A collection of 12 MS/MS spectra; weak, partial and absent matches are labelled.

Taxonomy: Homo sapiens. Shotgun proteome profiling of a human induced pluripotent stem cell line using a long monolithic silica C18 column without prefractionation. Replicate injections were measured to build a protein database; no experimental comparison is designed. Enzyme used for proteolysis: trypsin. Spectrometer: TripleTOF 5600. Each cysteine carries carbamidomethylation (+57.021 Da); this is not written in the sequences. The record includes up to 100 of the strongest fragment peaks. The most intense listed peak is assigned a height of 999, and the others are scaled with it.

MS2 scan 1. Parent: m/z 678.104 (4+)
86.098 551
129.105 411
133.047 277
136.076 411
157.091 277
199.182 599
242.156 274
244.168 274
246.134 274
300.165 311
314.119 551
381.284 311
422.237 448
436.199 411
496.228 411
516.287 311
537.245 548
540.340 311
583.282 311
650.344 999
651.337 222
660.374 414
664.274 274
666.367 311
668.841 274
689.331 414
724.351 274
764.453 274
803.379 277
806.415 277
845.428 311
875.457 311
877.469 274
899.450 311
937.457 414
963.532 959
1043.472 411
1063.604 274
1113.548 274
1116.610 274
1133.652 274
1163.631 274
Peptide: VGYTPDVLTDTTAELAVSLLLTTCR - 60%
Measured neutral mass: 2708.387 Da
Peak labels:
mz,ion
86.098,Imm-L/I
136.076,Imm-Y
436.199,y3
537.245,y4
963.532,y8
1116.610,y10-NH3
1133.652,y10

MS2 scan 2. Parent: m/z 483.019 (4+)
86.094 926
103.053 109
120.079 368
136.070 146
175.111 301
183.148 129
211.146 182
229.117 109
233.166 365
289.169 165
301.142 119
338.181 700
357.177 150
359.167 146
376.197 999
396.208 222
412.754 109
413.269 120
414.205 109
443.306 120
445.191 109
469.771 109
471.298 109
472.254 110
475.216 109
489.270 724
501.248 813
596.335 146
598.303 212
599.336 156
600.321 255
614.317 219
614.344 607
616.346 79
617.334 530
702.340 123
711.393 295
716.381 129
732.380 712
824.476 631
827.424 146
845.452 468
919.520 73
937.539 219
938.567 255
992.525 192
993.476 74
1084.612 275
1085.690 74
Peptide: TVHYLPILFIDQLSNR - 99%
Backbone bonds with an ion: 9 of 15 | Source protein: Lipid scramblase CLPTM1L (CLPTM1L, Q96KA5) | Measured neutral mass: 1928.047 Da
Peak labels:
mz,ion
86.094,Imm-L/I
120.079,Imm-F
211.146,int(LP)
338.181,b3
357.177,int(IDQ)
359.167,y3-NH3
376.197,y3
471.298,int(PILF)
472.254,y4-NH3
489.270,y4
501.248,b4
599.336,y5-H2O
600.321,y5-NH3
617.334,y5
711.393,b6
824.476,b7
827.424,y7-H2O
845.452,y7
937.539,b8
992.525,y8
1084.612,b9

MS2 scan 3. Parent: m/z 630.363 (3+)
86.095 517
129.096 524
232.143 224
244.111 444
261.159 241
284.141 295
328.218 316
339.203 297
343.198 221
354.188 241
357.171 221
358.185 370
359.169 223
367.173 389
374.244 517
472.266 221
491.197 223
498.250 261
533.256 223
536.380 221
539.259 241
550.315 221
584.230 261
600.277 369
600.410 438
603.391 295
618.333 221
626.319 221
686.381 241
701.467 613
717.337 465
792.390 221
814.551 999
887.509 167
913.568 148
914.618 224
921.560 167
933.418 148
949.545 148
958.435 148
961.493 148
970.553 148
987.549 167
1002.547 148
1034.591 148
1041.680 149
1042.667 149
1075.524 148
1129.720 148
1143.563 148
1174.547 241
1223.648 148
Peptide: VNSTMTTLQVLTLLLNK - 90%
Backbone bonds with an ion: 6 of 16 | Source protein: Ras association domain-containing protein 4 (RASSF4, Q9H2L5) | Measured neutral mass: 1888.067 Da
Peak labels:
mz,ion
86.095,Imm-L/I
261.159,y2
374.244,y3
600.410,y5
701.467,y6
717.337,b7-H2O
814.551,y7
1041.680,y9

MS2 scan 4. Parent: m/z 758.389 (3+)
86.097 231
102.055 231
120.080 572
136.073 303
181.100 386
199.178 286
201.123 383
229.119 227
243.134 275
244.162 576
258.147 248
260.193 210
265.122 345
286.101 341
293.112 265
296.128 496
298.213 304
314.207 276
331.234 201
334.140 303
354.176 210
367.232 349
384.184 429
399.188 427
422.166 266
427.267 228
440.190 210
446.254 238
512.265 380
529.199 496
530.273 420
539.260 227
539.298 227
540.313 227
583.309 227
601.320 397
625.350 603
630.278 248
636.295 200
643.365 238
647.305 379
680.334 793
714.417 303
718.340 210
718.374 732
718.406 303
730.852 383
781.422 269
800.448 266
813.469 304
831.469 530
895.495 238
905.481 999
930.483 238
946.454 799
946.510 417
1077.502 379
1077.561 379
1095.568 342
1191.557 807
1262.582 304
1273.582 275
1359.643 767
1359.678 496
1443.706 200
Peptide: ESSLILAVTPANMDLANSDALK - 99%
Backbone bonds with an ion: 13 of 21 | Source protein: Dynamin-2 (DNM2, P50570) | Measured neutral mass: 2272.145 Da
Peak labels:
mz,ion
86.097,Imm-L/I
102.055,a1
258.147,y5-H2O++
260.193,y2
286.101,b3-H2O
298.213,int(ILA)
314.207,y3-NH3
331.234,y3
384.184,int(TPAN)
399.188,b4-H2O
446.254,y4
512.265,b5-H2O
530.273,b5
539.260,y10++
625.350,b6-H2O
643.365,b6
680.334,y13++
714.417,b7
718.374,y7
730.852,y14++
813.469,b8
831.469,y8
1077.502,y10
1191.557,y11
1262.582,y12
1359.643,y13
1443.706,y14-NH3

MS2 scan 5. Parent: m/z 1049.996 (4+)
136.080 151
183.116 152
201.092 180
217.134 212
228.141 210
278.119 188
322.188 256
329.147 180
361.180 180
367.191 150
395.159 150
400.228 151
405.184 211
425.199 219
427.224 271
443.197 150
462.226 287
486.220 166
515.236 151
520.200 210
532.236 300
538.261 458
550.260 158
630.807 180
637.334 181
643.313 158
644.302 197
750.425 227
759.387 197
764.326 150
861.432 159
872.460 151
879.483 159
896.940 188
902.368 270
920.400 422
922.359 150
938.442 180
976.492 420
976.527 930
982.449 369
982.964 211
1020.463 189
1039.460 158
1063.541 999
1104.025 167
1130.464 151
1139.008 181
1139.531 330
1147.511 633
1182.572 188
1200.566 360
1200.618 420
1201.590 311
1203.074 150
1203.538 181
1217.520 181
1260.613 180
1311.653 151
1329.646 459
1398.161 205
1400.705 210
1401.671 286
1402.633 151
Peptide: LDCPFDTAVQLAAYNLQAELGDYDLAEHSPELVSEFR - 90%
Backbone bonds with an ion: 15 of 36 | Source protein: Band 4.1-like protein 5 (EPB41L5, Q9HCM4) | Measured neutral mass: 4195.955 Da
Peak labels:
mz,ion
322.188,y2
329.147,int(QAE)
367.191,y6-NH3++
427.224,int(SPEL)
538.261,y4
637.334,y5
750.425,y6
861.432,y7-H2O
902.368,b8-H2O
920.400,b8
976.527,y8
982.449,y17++
1063.541,y9
1130.464,b10-NH3
1147.511,b10
1182.572,y10-H2O
1200.618,y10
1203.074,y21++
1260.613,b11
1311.653,y11-H2O
1329.646,y11
1398.161,y24++
1400.705,y12

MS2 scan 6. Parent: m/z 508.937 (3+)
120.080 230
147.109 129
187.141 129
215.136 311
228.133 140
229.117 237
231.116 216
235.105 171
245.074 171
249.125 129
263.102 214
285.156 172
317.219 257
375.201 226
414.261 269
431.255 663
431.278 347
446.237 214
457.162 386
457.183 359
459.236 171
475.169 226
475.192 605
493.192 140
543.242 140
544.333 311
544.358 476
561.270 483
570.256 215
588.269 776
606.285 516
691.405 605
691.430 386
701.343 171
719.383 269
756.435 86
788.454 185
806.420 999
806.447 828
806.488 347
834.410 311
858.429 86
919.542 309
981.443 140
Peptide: EDFTLLDFINAVK - 99%
Backbone bonds with an ion: 8 of 12 | Source protein: Ubiquitin-like modifier-activating enzyme 6 (UBA6, A0AVT1) | Measured neutral mass: 1523.789 Da
Peak labels:
mz,ion
120.080,Imm-F
245.074,b2
285.156,int(NAV)
317.219,y3
375.201,int(FIN)
431.255,y4
446.237,int(FINA)
475.192,b4-H2O
493.192,b4
588.269,b5-H2O
606.285,b5
691.405,y6
701.343,b6-H2O
806.447,y7
919.542,y8
981.443,b8

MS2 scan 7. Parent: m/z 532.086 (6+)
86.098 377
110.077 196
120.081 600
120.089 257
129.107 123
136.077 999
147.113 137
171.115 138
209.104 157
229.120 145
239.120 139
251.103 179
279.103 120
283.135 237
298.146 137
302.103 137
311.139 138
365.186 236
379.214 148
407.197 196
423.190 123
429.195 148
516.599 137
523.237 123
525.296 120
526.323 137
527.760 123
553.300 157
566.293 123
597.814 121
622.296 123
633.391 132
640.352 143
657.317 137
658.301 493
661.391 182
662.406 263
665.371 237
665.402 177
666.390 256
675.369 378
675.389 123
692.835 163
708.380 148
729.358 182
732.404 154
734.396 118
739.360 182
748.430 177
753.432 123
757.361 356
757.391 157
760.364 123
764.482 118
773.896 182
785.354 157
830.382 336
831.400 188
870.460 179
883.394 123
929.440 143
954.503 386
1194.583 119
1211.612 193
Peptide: YQHTGAVLDCAFYDPTHAWSGGLDHQLK - 90%
Backbone bonds with an ion: 11 of 27 | Source protein: Mitotic checkpoint protein BUB3 (BUB3, O43684) | Measured neutral mass: 3186.472 Da
Peak labels:
mz,ion
86.098,Imm-L/I
120.081,Imm-F
136.077,Imm-Y
147.113,y1
429.195,b3
640.352,y5
658.301,b6
739.360,b7-H2O
753.432,y6
757.361,b7
773.896,y14++
831.400,y15++
870.460,b8
954.503,y9
1194.583,y11-NH3
1211.612,y11

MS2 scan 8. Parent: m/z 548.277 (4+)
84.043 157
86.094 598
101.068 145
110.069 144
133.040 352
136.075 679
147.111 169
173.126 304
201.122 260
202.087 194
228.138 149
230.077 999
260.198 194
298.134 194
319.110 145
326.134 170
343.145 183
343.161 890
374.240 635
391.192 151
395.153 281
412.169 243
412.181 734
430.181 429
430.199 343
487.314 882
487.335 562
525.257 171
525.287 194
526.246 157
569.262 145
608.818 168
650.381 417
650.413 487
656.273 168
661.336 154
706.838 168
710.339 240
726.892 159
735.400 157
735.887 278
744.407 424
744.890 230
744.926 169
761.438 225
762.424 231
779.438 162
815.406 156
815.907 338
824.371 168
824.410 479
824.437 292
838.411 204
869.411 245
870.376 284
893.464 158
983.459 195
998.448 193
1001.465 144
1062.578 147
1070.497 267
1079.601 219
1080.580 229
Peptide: NDLSICGTLHSVDQYLNIK - 99%
Backbone bonds with an ion: 12 of 18 | Source protein: U6 snRNA-associated Sm-like protein LSm2 (LSM2, Q9Y333) | Measured neutral mass: 2189.079 Da
Peak labels:
mz,ion
84.043,Imm-Q-NH3
86.094,Imm-L/I
110.069,Imm-H
136.075,Imm-Y
147.111,y1
201.122,int(LS)
230.077,b2
260.198,y2
319.110,int(CGT)
326.134,b3-NH3
343.161,b3
374.240,y3
412.181,b4-H2O
430.199,b4
525.257,b5-H2O
526.246,b5-NH3
608.818,y10++
650.381,y5
706.838,b13++
735.400,y13-H2O++
735.887,y13-NH3++
744.407,y13++
815.406,y14-H2O++
815.907,y14-NH3++
824.410,y14++
893.464,y7

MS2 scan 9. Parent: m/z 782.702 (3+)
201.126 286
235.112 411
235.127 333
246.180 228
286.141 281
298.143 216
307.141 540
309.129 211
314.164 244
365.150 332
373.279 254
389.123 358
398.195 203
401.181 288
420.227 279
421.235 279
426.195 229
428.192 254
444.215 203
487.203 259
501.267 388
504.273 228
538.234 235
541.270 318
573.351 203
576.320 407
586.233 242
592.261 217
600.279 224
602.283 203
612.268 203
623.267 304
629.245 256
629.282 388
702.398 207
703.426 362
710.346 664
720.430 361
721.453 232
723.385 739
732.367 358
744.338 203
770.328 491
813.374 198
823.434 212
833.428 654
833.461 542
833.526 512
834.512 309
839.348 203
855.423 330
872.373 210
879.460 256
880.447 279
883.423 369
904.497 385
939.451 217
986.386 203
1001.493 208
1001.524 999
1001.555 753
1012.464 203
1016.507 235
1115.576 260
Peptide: GVEGTWVDICNNPAMEAEILK - 90%
Backbone bonds with an ion: 9 of 20 | Source protein: Long-chain-fatty-acid--CoA ligase 4 (ACSL4, O60488) | Measured neutral mass: 2345.084 Da
Peak labels:
mz,ion
286.141,b3
373.279,y3
389.123,int(CNN)
401.181,int(WVD)
426.195,b5-H2O
444.215,b5
501.267,y9++
573.351,y5
612.268,b6-H2O
702.398,y6
833.428,y7
904.497,y8
939.451,b9-H2O
1001.524,y9
1115.576,y10

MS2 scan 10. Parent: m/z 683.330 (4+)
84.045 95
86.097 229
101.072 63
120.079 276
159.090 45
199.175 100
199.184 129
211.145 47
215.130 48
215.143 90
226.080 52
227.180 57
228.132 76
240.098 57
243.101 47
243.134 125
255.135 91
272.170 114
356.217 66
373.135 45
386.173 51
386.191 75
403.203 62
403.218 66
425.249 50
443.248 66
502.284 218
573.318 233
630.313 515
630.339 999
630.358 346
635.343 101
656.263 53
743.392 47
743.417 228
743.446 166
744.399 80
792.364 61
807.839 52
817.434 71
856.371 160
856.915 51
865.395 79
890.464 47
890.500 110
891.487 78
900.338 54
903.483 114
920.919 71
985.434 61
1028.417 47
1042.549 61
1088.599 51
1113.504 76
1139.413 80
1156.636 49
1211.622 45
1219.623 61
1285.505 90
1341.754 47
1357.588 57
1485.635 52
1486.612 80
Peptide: LLESLQENHFQEDEQFLGAVMPR - 98%
Backbone bonds with an ion: 11 of 22 | Source protein: Selenide, water dikinase 1 (SEPHS1, P49903) | Measured neutral mass: 2729.291 Da
Peak labels:
mz,ion
84.045,Imm-E-H2O
86.097,Imm-L/I
101.072,Imm-Q
120.079,Imm-F
199.184,a2
228.132,int(GAV)
243.134,y4-NH3++
272.170,y2
356.217,b3
373.135,int(QED)
386.191,y3-NH3
403.218,y3
443.248,b4
502.284,y4
573.318,y5
630.339,y6
743.417,y7
792.364,b13++
890.500,y8
920.919,b15++
985.434,b16-H2O++
1211.622,b10

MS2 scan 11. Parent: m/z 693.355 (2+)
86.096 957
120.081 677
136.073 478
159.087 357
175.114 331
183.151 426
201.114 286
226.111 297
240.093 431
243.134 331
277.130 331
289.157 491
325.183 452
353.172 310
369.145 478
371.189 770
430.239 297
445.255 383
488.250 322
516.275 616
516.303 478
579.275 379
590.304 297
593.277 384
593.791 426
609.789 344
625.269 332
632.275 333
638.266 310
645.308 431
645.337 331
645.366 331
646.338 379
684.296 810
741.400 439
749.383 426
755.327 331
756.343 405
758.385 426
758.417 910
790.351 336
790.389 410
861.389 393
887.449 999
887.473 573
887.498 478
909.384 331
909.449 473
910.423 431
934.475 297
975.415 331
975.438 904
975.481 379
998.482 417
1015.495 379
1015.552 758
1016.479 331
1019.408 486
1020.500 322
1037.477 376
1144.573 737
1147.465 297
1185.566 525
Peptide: AGLEQELEAGVGGR - 99%
Backbone bonds with an ion: 8 of 13 | Source protein: Protein arginine N-methyltransferase 6 (PRMT6, Q96LA8) | Measured neutral mass: 1384.695 Da
Peak labels:
mz,ion
86.096,Imm-L/I
289.157,y3
371.189,b4
445.255,y5
645.337,y7
741.400,y8-NH3
758.417,y8
887.449,y9
998.482,b10
1144.573,y11

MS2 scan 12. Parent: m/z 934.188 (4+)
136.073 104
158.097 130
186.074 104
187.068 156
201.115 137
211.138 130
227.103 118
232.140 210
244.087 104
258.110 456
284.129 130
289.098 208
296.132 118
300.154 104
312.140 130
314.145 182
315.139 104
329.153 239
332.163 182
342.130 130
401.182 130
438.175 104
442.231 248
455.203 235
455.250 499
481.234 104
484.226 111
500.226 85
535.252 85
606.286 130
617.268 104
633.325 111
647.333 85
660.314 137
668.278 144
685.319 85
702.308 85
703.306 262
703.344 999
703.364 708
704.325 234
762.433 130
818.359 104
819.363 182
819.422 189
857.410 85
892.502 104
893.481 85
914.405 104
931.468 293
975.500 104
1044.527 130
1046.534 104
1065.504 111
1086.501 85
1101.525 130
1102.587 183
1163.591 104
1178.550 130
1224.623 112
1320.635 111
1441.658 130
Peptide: DAAAICQPSAGVHIVMPGYYSPESMGLLDPATSDGR - 90%
Backbone bonds with an ion: 11 of 35 | Source protein: Glycerol-3-phosphate dehydrogenase, mitochondrial (GPD2, P43304) | Measured neutral mass: 3732.723 Da
Peak labels:
mz,ion
136.073,Imm-Y
187.068,b2
232.140,y2
258.110,b3
329.153,y3-H2O
442.231,b5
535.252,y5
606.286,y6
660.314,y13++
685.319,y7-H2O
703.344,y7
818.359,y8
914.405,b9
1044.527,y10
1086.501,b21-NH3++